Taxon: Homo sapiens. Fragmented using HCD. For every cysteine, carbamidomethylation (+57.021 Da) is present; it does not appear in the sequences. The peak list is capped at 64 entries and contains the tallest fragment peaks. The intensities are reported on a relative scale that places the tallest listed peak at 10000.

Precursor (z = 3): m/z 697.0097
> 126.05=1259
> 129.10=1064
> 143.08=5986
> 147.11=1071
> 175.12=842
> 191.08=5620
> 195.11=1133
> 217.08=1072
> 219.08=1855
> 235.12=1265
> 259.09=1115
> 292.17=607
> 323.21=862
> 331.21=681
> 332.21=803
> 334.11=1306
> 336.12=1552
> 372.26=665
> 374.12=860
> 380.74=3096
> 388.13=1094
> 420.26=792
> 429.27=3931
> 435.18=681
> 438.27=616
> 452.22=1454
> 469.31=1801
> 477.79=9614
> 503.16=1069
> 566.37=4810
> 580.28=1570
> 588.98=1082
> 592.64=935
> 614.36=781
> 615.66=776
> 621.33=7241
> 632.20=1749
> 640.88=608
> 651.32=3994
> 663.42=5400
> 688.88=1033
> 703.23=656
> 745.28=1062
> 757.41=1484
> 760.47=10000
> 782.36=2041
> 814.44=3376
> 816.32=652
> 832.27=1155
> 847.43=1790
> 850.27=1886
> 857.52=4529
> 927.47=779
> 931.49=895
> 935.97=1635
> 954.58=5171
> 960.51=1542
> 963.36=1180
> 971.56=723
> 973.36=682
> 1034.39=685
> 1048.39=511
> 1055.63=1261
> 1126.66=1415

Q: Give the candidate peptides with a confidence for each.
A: SMDEEEEIATPPPPPPPKK
Estimated confidence: high, 99%

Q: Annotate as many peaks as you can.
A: [(147.11, "y1"), (372.26, "y3"), (469.31, "y4"), (566.37, "y5"), (663.42, "y6"), (332.21, "y6²⁺"), (760.47, "y7"), (380.74, "y7²⁺"), (857.52, "y8"), (429.27, "y8²⁺"), (954.58, "y9"), (477.79, "y9²⁺"), (1055.63, "y10"), (1126.66, "y11"), (935.97, "y17²⁺"), (219.08, "b2"), (334.11, "b3"), (850.27, "b7"), (963.36, "b8"), (1034.39, "b9"), (129.10, "y1-H2O"), (927.47, "y17-NH3²⁺"), (703.23, "b6-H2O"), (832.27, "b7-H2O"), (191.08, "a2"), (195.11, "internal-PP"), (259.09, "internal-EE"), (292.17, "internal-PPP"), (323.21, "internal-PPK"), (374.12, "internal-DEE"), (388.13, "internal-EEE"), (420.26, "internal-PPPK"), (503.16, "internal-DEEE"), (614.36, "internal-PPPPPK")]

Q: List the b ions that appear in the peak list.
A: b2, b3, b7, b8 and b9.